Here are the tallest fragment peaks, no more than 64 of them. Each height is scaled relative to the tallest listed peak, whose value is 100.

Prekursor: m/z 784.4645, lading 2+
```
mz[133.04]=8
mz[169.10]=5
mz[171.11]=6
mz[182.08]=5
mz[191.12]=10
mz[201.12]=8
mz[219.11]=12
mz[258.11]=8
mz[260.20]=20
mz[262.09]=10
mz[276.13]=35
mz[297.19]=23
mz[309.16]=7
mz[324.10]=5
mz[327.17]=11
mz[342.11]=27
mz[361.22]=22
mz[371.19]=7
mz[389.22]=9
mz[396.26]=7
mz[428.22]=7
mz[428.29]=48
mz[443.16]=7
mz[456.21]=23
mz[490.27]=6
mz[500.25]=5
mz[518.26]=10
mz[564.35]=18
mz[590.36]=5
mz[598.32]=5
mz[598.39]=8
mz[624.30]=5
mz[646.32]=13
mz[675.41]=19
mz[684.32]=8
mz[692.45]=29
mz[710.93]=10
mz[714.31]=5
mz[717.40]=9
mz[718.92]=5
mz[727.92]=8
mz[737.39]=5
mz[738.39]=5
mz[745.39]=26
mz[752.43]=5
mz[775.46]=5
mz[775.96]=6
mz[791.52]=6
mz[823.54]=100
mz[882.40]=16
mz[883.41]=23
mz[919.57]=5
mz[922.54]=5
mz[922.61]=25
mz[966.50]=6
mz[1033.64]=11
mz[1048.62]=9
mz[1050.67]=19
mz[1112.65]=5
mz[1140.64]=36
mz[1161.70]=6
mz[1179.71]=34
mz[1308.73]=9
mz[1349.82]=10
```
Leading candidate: FAGLEQVPKGLPAKL (confidence 99%)
Modified residues: none; Chemical formula: C74H122N18O19; Monoisotopic mass: 1566.9134 Da; Matched intensity: 71%; Bond coverage: 11 of 14; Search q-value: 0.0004; Protein match: Monocyte differentiation antigen CD14 (CD14, P08571); Position in protein: 285-299
Fragment annotation:
```
mz[133.04]=8 n/a
mz[169.10]=5 int(PA)
mz[171.11]=6 int(GL)
mz[182.08]=5 n/a
mz[191.12]=10 a2
mz[201.12]=8 n/a
mz[219.11]=12 b2
mz[258.11]=8 int(EQ)
mz[260.20]=20 y2
mz[262.09]=10 n/a
mz[276.13]=35 b3
mz[297.19]=23 int(PAK)
mz[309.16]=7 n/a
mz[324.10]=5 n/a
mz[327.17]=11 n/a
mz[342.11]=27 n/a
mz[361.22]=22 a4
mz[371.19]=7 int(LEQ)
mz[389.22]=9 b4
mz[396.26]=7 int(PKGL)
mz[428.22]=7 int(GLEQ)
mz[428.29]=48 y4
mz[443.16]=7 n/a
mz[456.21]=23 n/a
mz[490.27]=6 a5
mz[500.25]=5 b5-18
mz[518.26]=10 b5
mz[564.35]=18 int(PKGLPA)
mz[590.36]=5 y11^2
mz[598.32]=5 n/a
mz[598.39]=8 y6
mz[624.30]=5 n/a
mz[646.32]=13 b6
mz[675.41]=19 y13^2
mz[684.32]=8 n/a
mz[692.45]=29 n/a
mz[710.93]=10 y14^2
mz[714.31]=5 n/a
mz[717.40]=9 a7
mz[718.92]=5 b14^2
mz[727.92]=8 n/a
mz[737.39]=5 n/a
mz[738.39]=5 n/a
mz[745.39]=26 b7
mz[752.43]=5 n/a
mz[775.46]=5 precursor-18^2
mz[775.96]=6 precursor-17^2
mz[791.52]=6 n/a
mz[823.54]=100 y8
mz[882.40]=16 n/a
mz[883.41]=23 n/a
mz[919.57]=5 n/a
mz[922.54]=5 n/a
mz[922.61]=25 y9
mz[966.50]=6 n/a
mz[1033.64]=11 y10-17
mz[1048.62]=9 n/a
mz[1050.67]=19 y10
mz[1112.65]=5 a11
mz[1140.64]=36 b11
mz[1161.70]=6 y11-18
mz[1179.71]=34 y11
mz[1308.73]=9 b13
mz[1349.82]=10 y13
```

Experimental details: Material from Homo sapiens was analysed. Experimental condition: method: Orbitrap Fusion Lumos, chymotrypsin digest, EThcD. The proteins had been digested by chymotrypsin. Tandem mass spectra were obtained by HCD.